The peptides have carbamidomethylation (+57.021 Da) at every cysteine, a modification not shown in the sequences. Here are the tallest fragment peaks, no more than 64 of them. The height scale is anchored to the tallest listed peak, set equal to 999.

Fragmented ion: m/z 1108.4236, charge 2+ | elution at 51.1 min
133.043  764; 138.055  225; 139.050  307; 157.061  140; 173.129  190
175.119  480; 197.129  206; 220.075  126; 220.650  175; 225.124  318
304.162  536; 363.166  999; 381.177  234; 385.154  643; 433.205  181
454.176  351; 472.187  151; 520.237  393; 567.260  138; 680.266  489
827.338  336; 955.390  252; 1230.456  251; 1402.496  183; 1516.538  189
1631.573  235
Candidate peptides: {"(pyro)-QLCSLDNGDCDQFCSEER": 0.99}
PTMs: cyclisation to pyroglutamate on the N-terminus
Mass error: +3.3 ppm
Explained intensity: 72%
Bond coverage: 14 of 17
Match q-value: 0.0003
Protein: Coagulation factor X (F10, F6TDH5)
Position in protein: 127-144
Neutral mass: 2214.833 Da
Labelled peaks: 133.04 -> immonium C(cam), 385.15 -> b3, 304.16 -> y2, 680.27 -> y5, 175.12 -> y1, 520.24 -> y4, 454.18 -> b4-18, 827.34 -> y6, 225.12 -> b2, 955.39 -> y7, 1230.46 -> y9, 1631.57 -> y13, 197.13 -> a2, 1516.54 -> y12, 1402.50 -> y11, 433.21 -> y3, 472.19 -> b4, 567.26 -> b5-18

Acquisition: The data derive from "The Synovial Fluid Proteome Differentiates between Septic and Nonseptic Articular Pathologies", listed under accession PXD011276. Derived from Equus caballus. Synovial fluid treated with hyaluronidase, low-abundance proteins enriched with ProteoMiner beads, on-bead trypsin digestion with RapiGest; nano-LC C18 2 h gradient, Q Exactive HF positive DDA top12 HCD; Progenesis QI label-free quantification. Sample conditions: material: synovial fluid; health: osteochondrosis; extract: ProteoMiner low-abundance protein enrichment, on-bead tryptic digest. Digestion: trypsin.